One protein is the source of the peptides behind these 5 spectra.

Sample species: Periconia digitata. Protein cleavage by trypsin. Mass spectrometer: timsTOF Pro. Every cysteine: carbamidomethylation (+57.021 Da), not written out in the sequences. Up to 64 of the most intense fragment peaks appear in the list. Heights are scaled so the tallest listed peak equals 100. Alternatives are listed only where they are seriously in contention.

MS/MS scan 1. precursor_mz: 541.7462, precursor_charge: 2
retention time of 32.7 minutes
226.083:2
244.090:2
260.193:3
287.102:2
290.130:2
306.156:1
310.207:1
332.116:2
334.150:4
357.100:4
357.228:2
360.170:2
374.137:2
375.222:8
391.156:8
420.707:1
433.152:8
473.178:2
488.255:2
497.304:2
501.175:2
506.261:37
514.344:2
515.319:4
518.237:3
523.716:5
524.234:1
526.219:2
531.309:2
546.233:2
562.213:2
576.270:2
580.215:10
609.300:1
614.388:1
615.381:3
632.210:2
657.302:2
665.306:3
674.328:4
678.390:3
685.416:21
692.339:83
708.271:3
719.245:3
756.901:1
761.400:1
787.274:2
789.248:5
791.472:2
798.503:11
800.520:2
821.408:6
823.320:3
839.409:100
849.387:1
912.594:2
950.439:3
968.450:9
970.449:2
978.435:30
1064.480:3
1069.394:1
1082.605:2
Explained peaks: {"y(2) +LK": 260.19, "y(3) +D": 375.22, "y(4) +M": 506.26, "y(5) +W": 692.34, "y(6) +F": 839.41, "y(7) +E": 968.45, "b(2) +NE": 244.09, "b(3) +F": 391.16, "b(5) +WM": 708.27, "b(6) +D": 823.32, "y(4)-H2O": 488.26, "y(5)-H2O": 674.33, "y(6)-H2O": 821.41, "y(7)-H2O": 950.44, "b(2)-H2O": 226.08, "b(3)-NH3": 374.14, "internal FW-CO": 306.16, "internal FW": 334.15, "internal WMD": 433.15, "internal WMDL": 546.23, "internal FWMD": 580.22}
Assignment: NEFWMDLK, firm

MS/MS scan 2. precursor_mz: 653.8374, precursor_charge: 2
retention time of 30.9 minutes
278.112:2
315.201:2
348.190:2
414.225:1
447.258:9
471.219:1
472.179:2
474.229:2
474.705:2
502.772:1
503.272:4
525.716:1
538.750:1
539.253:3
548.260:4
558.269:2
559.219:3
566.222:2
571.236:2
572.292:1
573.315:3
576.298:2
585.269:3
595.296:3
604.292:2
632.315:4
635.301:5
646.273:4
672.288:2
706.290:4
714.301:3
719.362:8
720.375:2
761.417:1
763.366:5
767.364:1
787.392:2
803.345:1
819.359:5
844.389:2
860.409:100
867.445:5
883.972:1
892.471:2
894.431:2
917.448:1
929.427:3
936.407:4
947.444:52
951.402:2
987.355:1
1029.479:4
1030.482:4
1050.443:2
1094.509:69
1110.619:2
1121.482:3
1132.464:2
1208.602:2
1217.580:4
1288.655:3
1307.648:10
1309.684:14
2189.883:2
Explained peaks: {"y(4)": 503.27, "y(5) +E": 632.32, "y(6) +M": 763.37, "y(7) +P": 860.41, "y(8) +S": 947.44, "y(8)²⁺": 474.23, "y(9) +F": 1094.51, "y(10)²⁺ +L": 604.29, "b(4)": 447.26, "y(8)-H2O": 929.43, "y(9)-H2O²⁺": 538.75, "y(9)-NH3²⁺": 539.25, "y(10)-H2O²⁺": 595.30, "internal LFS": 348.19, "internal PMENI": 585.27}
Assignment: VLFSPMENIEK, firm

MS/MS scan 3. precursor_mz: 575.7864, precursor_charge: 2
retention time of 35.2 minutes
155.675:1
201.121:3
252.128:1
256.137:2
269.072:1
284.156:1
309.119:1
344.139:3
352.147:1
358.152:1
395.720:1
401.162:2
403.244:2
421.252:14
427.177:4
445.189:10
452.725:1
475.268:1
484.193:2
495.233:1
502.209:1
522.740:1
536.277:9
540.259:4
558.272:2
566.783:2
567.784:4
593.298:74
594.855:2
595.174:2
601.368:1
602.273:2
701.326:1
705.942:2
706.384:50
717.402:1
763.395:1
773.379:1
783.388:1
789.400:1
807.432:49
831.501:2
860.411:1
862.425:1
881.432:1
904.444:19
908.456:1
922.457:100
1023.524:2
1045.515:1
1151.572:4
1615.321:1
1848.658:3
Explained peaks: {"y(3) +VFR": 421.25, "y(4) +D": 536.28, "y(5) +G": 593.30, "y(6) +L": 706.38, "y(7) +T": 807.43, "y(8) +D": 922.46, "b(3) +DID": 344.14, "b(4) +T": 445.19, "b(5) +L": 558.27, "y(3)-H2O": 403.24, "y(8)-H2O": 904.44, "y(8)-H2O²⁺": 452.73, "b(4)-H2O": 427.18, "b(5)-H2O": 540.26, "a(2)": 201.12, "parent-H2O²⁺": 566.78}
Assignment: DIDTLGDVFR, firm

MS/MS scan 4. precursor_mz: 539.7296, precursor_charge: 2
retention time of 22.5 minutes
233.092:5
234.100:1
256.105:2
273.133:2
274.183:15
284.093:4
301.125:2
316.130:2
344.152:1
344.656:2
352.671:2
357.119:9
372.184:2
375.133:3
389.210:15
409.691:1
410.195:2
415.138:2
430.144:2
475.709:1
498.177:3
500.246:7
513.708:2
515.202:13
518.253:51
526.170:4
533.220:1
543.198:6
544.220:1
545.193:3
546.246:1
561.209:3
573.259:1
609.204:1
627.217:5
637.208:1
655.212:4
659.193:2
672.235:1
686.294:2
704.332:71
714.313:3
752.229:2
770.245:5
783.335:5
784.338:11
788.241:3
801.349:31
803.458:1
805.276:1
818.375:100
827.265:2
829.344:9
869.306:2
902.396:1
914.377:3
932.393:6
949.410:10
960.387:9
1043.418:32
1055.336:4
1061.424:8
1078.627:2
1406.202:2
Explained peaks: {"y(2) +VR": 274.18, "y(3) +D": 389.21, "y(4) +E": 518.25, "y(5) +W": 704.33, "y(5)²⁺": 352.67, "y(6) +N": 818.38, "y(6)²⁺": 409.69, "y(7) +M": 949.41, "b(3) +EMN": 375.13, "b(4) +W": 561.21, "b(6) +ED": 805.28, "y(3)-NH3": 372.18, "y(4)-H2O": 500.25, "y(5)-NH3²⁺": 344.15, "y(6)-NH3": 801.35, "y(7)-NH3": 932.39, "b(3)-H2O": 357.12, "b(4)-H2O": 543.20, "b(5)-H2O": 672.24, "a(2)": 233.09, "internal NW-CO": 273.13, "internal NW": 301.13, "internal WE": 316.13, "internal NWED": 545.19}
Assignment: EMNWEDVR, firm

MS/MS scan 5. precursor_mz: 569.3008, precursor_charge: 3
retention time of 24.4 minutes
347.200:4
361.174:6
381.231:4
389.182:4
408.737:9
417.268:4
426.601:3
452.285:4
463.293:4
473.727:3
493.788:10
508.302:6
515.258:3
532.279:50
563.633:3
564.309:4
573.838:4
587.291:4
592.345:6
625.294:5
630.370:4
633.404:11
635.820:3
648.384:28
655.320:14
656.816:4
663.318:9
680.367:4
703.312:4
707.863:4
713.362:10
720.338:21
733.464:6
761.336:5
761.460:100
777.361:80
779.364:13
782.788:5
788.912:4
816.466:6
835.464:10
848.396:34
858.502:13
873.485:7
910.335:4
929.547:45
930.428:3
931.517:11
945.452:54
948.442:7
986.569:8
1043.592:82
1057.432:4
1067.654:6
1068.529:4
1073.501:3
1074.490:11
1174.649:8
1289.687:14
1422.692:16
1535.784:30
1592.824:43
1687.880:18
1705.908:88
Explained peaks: {"y(3) +ATR": 347.20, "y(5) +NA": 532.28, "y(6) +M": 663.32, "y(7) +G": 720.34, "y(8) +G": 777.36, "y(8)²⁺": 389.18, "y(9) +A": 848.40, "y(10) +P": 945.45, "y(12) +GA": 1073.50, "y(14)²⁺ +HV": 655.32, "y(16) +II": 1535.78, "y(17) +G": 1592.82, "b(6)": 633.40, "b(8) +GA": 761.46, "b(8)²⁺": 381.23, "b(10) +PA": 929.55, "b(11) +G": 986.57, "b(11)²⁺": 493.79, "b(12) +G": 1043.59, "y(5)-NH3": 515.26, "y(7)-NH3": 703.31, "a(8)": 733.46, "parent-NH3³⁺": 563.63, "parent": 1705.91}
Assignment: IGIIHVGAPAGGMNAATR, firm

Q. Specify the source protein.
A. ATP-dependent 6-phosphofructokinase (PDIGIT_LOCUS13410, A0A9W4XTN0).

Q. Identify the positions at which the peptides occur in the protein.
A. EMNWEDVR (66-73), IGIIHVGAPAGGMNAATR (404-421), DIDTLGDVFR (616-625), VLFSPMENIEK (727-737), NEFWMDLK (749-756).

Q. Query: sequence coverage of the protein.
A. 55 of the 771 residues, or 7%.